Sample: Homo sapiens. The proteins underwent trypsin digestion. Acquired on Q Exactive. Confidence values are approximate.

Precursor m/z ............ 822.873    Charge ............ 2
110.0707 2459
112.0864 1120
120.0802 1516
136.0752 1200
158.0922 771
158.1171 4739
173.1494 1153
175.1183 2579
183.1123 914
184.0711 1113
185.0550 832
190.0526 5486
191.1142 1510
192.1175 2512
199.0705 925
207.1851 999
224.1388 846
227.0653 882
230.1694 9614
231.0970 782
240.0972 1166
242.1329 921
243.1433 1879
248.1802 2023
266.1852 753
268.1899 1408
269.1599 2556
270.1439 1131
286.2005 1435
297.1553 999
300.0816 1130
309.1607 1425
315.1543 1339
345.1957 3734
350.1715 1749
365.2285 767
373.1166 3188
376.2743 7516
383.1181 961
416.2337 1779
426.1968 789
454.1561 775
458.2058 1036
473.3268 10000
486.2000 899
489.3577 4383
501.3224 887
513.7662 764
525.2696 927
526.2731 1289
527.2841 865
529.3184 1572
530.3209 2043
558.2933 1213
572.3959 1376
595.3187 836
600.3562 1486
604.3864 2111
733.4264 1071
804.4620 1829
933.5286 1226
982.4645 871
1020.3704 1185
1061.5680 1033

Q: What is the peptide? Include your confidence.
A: {"(+42.01)-M(+15.99)NS(+79.97)LEQAEDLK(+229.16)": "very high, 99%"}

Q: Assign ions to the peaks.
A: 190.0526: b1, 230.1694: tag ion, 240.0972: b2-CH4SO, 373.1166: b3-H3PO4, 376.2743: y1, 486.2000: b4-H3PO4, 489.3577: y2, 604.3864: y3, 733.4264: y4, 804.4620: y5, 1061.5680: y7

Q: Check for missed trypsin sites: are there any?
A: Zero.

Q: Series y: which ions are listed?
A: y1, y2, y3, y4, y5 and y7.